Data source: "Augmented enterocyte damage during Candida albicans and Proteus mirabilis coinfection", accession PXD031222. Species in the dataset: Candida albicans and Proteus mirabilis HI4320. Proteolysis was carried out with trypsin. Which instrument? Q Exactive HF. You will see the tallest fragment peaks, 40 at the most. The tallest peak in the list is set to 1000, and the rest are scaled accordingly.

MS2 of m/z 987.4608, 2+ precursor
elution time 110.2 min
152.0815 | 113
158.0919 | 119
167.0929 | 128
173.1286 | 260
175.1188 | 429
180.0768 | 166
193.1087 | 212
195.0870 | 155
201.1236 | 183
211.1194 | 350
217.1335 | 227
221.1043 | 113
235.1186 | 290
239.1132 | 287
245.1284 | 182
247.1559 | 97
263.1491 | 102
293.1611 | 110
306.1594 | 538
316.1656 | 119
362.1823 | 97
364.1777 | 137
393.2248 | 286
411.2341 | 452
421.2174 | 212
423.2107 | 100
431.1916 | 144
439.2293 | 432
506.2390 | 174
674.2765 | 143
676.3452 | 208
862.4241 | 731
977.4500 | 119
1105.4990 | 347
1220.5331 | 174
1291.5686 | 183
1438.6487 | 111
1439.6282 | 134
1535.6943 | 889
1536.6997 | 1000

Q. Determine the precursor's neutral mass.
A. The calculation (m/z − 1.00728) × 2 returns 1972.907 Da.

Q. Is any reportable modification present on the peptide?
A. No reportable modification.

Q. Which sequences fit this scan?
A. SLTHPFADQDWAVAEMR [99%]

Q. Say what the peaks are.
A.
y13 13C: 1536.6997
y13: 1535.6943
y7: 862.4241
y2: 306.1594
a4: 411.2341
b4: 439.2293
y1: 175.1188
internal TH-CO: 211.1194
y9: 1105.4990
internal HP: 235.1186
internal TH: 239.1132
a2: 173.1286
internal PF-CO: 217.1335
b4-H2O: 421.2174
y6: 676.3452
b2: 201.1236
y11: 1291.5686
internal PF: 245.1284
y4: 506.2390
y10: 1220.5331
internal PFAD: 431.1916
internal PFADQD: 674.2765
y8: 977.4500
y1-NH3: 158.0919
internal PFA: 316.1656
internal TH-H2O: 221.1043
y12: 1438.6487

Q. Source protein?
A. Exoribonuclease 2 (rnb, B4EW02, Proteus mirabilis), residues 119 to 135.

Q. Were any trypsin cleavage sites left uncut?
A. No.